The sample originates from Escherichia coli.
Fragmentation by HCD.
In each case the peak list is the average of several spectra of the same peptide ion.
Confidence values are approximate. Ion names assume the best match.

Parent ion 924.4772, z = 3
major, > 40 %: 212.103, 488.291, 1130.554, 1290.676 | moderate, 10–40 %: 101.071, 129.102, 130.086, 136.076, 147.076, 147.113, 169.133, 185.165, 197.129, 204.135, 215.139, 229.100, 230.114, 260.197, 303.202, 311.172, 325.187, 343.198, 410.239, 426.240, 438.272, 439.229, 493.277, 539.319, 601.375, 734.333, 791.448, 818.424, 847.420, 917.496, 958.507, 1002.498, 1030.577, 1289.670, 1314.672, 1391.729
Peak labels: 488.29: y4; 1130.55: y11; 136.08: Y immonium; 147.11: y1; 847.42: b7; 101.07: Q immonium; 734.33: b6; 1314.67: y13; 129.10: y1-H2O; 260.20: y2; 601.38: y5; 130.09: y1-NH3; 958.51: y9
Possible identities:
  LAQEYEIPLAQ[Deamidated]TVAIGDGANDLPMIK - probable, 90%